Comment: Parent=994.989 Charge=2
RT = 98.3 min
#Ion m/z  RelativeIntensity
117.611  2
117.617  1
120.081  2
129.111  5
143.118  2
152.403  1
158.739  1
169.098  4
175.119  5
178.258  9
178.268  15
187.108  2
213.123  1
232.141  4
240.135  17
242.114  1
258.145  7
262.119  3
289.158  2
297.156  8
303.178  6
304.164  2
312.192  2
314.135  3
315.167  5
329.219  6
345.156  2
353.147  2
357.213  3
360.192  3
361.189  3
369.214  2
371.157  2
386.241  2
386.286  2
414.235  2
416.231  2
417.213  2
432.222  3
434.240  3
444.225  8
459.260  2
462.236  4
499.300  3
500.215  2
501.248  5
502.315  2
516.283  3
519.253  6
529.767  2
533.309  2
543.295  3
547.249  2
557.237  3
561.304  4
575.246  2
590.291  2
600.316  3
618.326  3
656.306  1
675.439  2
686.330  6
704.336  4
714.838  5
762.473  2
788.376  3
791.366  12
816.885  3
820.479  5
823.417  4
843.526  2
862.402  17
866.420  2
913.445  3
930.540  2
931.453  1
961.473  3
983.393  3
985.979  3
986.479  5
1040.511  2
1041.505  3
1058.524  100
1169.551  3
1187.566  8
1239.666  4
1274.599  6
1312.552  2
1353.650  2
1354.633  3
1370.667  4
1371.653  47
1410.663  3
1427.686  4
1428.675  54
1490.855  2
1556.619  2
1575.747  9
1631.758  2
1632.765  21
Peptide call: VSAVGFGPSQ[Deamidated]PVASNASEAGR
Certainty: 99%
Mods: deamidation on Q10
Explained intensity: 76%
Cleavages seen: 19 of 20
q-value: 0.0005
Organism: Rhizobium etli
Residues the ladder does not order: V1-S2
Fragment assignments: 120.081 [F immonium]; 169.098 [b2-H2O+]; 175.119 [y1+]; 187.108 [b2+]; 232.141 [y2+]; 240.135 [b3-H2O+]; 242.114 [internal GPS]; 258.145 [b3+]; 262.119 [internal GFG]; 303.178 [y3+]; 304.164 [internal VGF]; 314.135 [internal PSQ[Deamidated]]; 315.167 [internal SAVG]; 329.219 [a4+]; 357.213 [b4+]; 361.189 [internal VGFG]; 371.157 [internal GPSQ[Deamidated]]; 386.241 [a5+]; 414.235 [b5+]; 432.222 [y4+]; 501.248 [y5-H2O+]; 519.253 [y5+]; 529.767 [y11++]; 533.309 [a6+]; 543.295 [b6-H2O+]; 561.304 [b6+]; 590.291 [y6+]; 600.316 [b7-H2O+]; 618.326 [b7+]; 686.330 [y14++]; 704.336 [y7+]; 714.838 [y15++]; 788.376 [y16++]; 791.366 [y8+]; 816.885 [y17++]; 862.402 [y9+]; 866.420 [y18++]; 913.445 [b10-H2O+]; 931.453 [b10+]; 961.473 [y10+]; 985.979 [precursor-H2O++]; 986.479 [precursor-NH3++]; 1040.511 [y11-H2O+]; 1041.505 [y11-NH3+]; 1058.524 [y11+]; 1169.551 [y12-H2O+]; 1187.566 [y12+]; 1274.599 [y13+]; 1353.650 [y14-H2O+]; 1354.633 [y14-NH3+]; 1371.653 [y14+]; 1410.663 [y15-H2O+]; 1428.675 [y15+]; 1575.747 [y16+]; 1632.765 [y17+]

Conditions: Source species: Rhizobium etli CFN 42. Sample details: strain: CFN42; material: free-living cells; setting: free-living culture; time: 6 h growth; medium: minimal medium with ammonium chloride and succinate. The peptides result from digestion with trypsin. Fragment spectra were generated by HCD and measured on LTQ.